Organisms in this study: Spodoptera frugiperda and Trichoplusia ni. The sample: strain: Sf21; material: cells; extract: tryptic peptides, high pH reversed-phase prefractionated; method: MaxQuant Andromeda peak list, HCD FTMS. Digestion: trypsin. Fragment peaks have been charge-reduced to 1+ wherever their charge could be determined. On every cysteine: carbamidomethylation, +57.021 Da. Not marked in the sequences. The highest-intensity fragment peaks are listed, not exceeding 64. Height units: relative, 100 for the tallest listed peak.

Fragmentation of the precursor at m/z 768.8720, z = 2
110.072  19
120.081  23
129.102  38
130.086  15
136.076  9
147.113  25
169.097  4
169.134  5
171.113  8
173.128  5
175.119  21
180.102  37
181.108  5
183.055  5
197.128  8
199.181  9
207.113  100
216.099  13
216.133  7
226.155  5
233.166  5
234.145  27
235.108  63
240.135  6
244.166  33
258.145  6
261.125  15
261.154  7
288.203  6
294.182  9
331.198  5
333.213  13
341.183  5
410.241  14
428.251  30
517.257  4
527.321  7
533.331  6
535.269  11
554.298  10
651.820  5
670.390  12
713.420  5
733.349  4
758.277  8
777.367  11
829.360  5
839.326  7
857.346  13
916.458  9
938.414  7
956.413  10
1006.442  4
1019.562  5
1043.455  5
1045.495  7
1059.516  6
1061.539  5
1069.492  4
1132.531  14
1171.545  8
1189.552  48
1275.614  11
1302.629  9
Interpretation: SFIGSEMDHTVVSK
Match probability: 99%
Chemical formula: C66H105N17O23S
Precursor error: +0.3 ppm
Explained intensity: 54%
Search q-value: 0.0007
Fragment ions:
  110.072 immonium H
  120.081 immonium F
  129.102 y(1)-H2O
  130.086 y(1)-NH3
  147.113 y(1)
  171.113 internal IG
  207.113 a(2)
  216.133 y(2)-H2O
  234.145 y(2)
  235.108 b(2)
  240.135 internal IGS-H2O
  258.145 internal IGS
  333.213 y(3)
  533.331 y(5)
  651.820 y(12)²⁺
  670.390 y(6)
  916.458 y(8)
  1045.495 y(9)
  1132.531 y(10)
  1171.545 y(11)-H2O
  1189.552 y(11)
  1302.629 y(12)